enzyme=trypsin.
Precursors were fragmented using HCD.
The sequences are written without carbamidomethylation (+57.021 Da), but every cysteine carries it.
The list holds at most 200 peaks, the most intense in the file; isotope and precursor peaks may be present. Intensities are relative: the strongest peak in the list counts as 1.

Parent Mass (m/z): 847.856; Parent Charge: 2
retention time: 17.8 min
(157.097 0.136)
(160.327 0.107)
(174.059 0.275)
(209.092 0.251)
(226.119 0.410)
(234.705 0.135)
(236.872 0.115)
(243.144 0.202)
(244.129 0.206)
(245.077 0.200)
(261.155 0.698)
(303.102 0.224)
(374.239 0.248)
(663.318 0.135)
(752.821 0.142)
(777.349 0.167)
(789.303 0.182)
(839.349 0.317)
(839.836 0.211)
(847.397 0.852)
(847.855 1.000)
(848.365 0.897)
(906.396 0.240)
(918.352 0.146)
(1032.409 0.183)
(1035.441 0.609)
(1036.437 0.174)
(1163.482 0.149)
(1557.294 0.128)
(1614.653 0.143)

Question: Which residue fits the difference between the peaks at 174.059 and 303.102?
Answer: The residue mass of glutamate (E) is 129.043, which matches the gap of 129.043.

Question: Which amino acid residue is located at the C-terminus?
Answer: Lysine, symbol K.

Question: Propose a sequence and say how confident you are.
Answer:
1) (ac)-MEDNKEENCELNK 99%

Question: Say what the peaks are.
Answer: 174.059: b_1; 243.144: y_2-H2O; 244.129: y_2-NH3; 245.077: int. ED; 261.155: y_2; 303.102: b_2; 374.239: y_3; 663.318: y_5; 752.821: y_12-NH3++; 777.349: y_6; 789.303: b_6; 839.349: precursor-NH3++; 847.855: precursor++; 906.396: y_7; 918.352: b_7; 1032.409: b_8; 1035.441: y_8; 1036.437: y_8 13C